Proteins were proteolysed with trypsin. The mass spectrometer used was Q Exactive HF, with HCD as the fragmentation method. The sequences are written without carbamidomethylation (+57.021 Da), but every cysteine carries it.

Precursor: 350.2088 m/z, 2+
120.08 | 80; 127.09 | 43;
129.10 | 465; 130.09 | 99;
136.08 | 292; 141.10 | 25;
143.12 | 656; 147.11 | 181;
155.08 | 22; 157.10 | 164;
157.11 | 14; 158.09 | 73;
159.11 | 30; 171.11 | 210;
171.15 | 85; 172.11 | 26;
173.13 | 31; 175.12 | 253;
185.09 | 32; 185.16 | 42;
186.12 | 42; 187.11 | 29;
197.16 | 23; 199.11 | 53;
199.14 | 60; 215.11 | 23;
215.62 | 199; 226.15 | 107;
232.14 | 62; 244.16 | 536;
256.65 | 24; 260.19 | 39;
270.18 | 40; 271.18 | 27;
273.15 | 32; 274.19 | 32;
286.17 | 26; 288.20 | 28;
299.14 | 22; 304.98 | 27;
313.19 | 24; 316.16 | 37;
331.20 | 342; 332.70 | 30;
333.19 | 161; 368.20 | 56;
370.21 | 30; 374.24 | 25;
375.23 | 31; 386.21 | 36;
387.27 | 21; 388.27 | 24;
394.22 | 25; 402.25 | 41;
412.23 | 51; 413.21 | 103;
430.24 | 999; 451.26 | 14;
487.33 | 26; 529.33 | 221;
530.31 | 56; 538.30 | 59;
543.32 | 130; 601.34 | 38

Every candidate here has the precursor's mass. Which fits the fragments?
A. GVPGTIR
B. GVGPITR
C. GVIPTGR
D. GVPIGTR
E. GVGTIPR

Option: C; peptide: GVIPTGR.

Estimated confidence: 0.98
Fragment ions:
ion	m/z
a_2	129.10
b_2	157.10
y_1-H2O	157.11
y_1-NH3	158.09
internal PT-CO	171.11
y_1	175.12
internal PT	199.11
y_2-NH3	215.11
y_4^2	215.62
y_2	232.14
b_3	270.18
y_6-NH3^2	313.19
y_3-NH3	316.16
y_3	333.19
y_4-NH3	413.21
y_4	430.24
y_5	543.32